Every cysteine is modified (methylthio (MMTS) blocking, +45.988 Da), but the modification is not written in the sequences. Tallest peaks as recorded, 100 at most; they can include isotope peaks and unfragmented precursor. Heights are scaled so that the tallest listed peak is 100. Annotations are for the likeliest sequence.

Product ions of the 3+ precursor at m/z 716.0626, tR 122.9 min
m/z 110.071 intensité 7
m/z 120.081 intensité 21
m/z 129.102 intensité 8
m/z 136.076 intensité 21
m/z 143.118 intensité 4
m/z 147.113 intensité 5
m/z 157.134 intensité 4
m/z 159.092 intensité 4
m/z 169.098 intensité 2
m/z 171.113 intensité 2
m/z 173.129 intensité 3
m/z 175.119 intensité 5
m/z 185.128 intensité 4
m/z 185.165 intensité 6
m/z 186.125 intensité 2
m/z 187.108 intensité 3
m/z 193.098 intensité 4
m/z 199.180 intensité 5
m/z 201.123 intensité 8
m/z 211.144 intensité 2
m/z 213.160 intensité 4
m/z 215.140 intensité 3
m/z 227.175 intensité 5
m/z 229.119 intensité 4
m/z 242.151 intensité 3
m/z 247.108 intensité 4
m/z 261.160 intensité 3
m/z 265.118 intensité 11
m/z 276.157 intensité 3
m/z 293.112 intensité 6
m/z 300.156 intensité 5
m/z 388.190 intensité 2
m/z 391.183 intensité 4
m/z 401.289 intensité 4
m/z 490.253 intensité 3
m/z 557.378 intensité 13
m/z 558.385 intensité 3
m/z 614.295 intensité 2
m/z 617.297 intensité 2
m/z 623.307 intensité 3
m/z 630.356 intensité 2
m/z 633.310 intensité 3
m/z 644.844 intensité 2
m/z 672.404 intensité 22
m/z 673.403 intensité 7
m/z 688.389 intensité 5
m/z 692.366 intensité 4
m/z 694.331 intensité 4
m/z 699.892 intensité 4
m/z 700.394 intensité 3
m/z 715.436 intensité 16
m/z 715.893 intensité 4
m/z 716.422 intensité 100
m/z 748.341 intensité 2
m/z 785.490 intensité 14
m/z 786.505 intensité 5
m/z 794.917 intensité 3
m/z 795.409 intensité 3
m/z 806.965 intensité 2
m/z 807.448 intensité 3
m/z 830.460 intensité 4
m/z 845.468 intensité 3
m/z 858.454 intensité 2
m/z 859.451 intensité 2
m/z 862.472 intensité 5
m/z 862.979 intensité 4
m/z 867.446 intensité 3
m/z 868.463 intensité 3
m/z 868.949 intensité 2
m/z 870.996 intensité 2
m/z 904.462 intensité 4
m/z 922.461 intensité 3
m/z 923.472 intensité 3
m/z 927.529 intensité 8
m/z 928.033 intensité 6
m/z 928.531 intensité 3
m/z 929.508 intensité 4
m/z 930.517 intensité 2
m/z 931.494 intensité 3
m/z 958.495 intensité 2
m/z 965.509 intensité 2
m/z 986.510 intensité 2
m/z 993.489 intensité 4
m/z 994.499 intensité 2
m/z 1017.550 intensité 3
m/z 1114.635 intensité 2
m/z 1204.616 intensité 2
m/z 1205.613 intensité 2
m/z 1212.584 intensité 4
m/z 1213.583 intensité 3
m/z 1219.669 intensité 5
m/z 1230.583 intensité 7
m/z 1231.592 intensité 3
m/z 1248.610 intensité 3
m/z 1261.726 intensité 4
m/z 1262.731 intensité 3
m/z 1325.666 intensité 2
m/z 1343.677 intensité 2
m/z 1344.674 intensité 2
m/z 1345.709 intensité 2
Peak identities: 110.07 imm. H; 120.08 imm. F; 136.08 imm. Y; 175.12 y1; 185.17 internal VI-CO; 199.18 internal LL-CO; 201.12 internal LD-CO; 213.16 internal VI; 215.14 internal TL; 227.18 internal LL; 229.12 internal LD; 242.15 internal LQ; 265.12 a2; 293.11 b2; 388.19 b3-H2O; 401.29 y3; 557.38 y5; 558.39 y5 iso1; 617.30 b5-H2O; 672.40 y6; 673.40 y6 iso1; 699.89 y12^2; 700.39 y12^2 iso1; 785.49 y7; 806.97 y14^2; 862.47 y15-NH3^2; 862.98 y15-NH3^2 iso1; 867.45 b7-H2O; 871.00 y15^2; 927.53 y16^2; 928.03 y16^2 iso1; 928.53 y16^2 iso2; 986.51 b17^2; 1114.64 y10; 1230.58 b10-H2O; 1231.59 b10-H2O iso1; 1248.61 b10; 1261.73 y11; 1262.73 y11 iso1; 1343.68 b11-H2O; 1344.67 b11-H2O iso1
Likeliest peptide: EYLQTLHFDTLLDGVILR
ID confidence: almost certain, 99%
Chemical formula: C99H156N24O29
Precursor error: +8.8 ppm
Share of listed intensity explained: 45%
Taxon: Rattus norvegicus
Neutral mass: 2145.166 Da

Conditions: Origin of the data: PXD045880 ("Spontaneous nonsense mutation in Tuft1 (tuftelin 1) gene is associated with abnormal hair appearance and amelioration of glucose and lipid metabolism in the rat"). The sample derives from Rattus norvegicus. Experimental condition: strain: BXH6 recombinant inbred; material: liver; genotype: Tuft1 nonsense mutant. Digestion enzyme: trypsin. MS2 spectra: HCD, acquired on Orbitrap Exploris 480.